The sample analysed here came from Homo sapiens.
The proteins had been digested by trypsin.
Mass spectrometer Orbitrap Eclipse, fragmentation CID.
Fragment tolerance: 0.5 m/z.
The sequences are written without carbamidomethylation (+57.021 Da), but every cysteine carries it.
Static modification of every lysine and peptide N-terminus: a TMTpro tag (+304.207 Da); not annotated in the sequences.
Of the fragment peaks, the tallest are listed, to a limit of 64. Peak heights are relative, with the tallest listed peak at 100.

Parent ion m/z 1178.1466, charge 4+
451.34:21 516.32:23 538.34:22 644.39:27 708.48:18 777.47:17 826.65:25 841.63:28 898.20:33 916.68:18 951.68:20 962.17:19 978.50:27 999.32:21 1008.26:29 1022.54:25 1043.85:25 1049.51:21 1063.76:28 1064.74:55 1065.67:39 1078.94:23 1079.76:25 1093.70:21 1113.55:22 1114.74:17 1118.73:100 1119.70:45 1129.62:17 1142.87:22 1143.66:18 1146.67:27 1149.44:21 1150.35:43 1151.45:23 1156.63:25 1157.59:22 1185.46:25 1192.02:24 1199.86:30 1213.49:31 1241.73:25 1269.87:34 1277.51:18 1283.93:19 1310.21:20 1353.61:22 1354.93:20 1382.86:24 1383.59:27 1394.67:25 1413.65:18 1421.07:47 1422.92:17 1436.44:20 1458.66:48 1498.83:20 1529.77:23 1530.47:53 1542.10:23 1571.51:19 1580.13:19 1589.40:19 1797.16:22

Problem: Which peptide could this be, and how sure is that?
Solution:
1. VHEEEIAELQAQIQYAQISVEMDVTKPDLSAALK (secure)

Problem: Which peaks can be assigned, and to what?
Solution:
* 451.34 = y1
* 777.47 = b11++
* 826.65 = y10++
* 841.63 = b12++
* 898.20 = b13++
* 962.17 = b14++
* 999.32 = y13++
* 1043.85 = b15++
* 1063.76 = y14++
* 1118.73 = y8
* 1119.70 = y8 13C
* 1156.63 = y16++
* 1199.86 = b18++
* 1213.49 = y17++
* 1241.73 = b8
* 1277.51 = y18++
* 1382.86 = b32+++
* 1394.67 = y20++
* 1422.92 = b22++
* 1436.44 = y33+++
* 1458.66 = y21++
* 1529.77 = b24++
* 1571.51 = b25-H2O++
* 1580.13 = b25++

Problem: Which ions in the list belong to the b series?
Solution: b8, b11, b12, b13, b14, b15, b18, b22, b24, b25 and b32.

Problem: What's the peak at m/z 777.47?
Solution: m/z 777.47 is due to b11++, that is, the first 11 residues (VHEEEIAELQA), charge 2+.

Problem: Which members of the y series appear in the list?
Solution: y1, y8, y10, y13, y14, y16, y17, y18, y20, y21 and y33.

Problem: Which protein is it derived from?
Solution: Neurofilament light polypeptide (NEFL, P07196), residues 226 to 259.